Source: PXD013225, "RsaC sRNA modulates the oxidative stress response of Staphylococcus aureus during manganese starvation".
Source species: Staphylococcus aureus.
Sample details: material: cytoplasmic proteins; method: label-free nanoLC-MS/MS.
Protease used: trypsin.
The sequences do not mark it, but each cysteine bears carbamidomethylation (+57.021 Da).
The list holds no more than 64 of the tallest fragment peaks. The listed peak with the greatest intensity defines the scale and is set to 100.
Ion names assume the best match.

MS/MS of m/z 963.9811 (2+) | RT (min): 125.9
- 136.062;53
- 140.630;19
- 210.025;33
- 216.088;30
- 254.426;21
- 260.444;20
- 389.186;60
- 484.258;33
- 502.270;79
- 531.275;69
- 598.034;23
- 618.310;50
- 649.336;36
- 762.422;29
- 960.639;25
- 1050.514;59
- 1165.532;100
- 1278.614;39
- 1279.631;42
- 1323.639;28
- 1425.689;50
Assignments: 531.275 (y5) | 618.310 (y6 +S) | 1050.514 (y10) | 1165.532 (y11 +N(deam)) | 1278.614 (y12 +L) | 1425.689 (y13 +F) | 389.186 (b3 +MEK) | 502.270 (b4 +I) | 649.336 (b5 +F) | 762.422 (b6 +L) | 484.258 (b4-H2O)
Sequence: MEKIFLN(deam)GEFVSPSEAK
Conf.: 90%
Other possibilities: none found
PTMs: deamidation on N7
Chemical formula: C87H135N19O28S
Monoisotopic mass: 1925.9445 Da
Error: +1.6 ppm
Share of listed intensity explained: 67%
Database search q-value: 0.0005
Source protein: D-alanine aminotransferase (dat, P63511)
Location: 1-17
Measured neutral mass: 1925.948 Da
Stretches of unproven order: M1-K3, G8-V11, P13-K17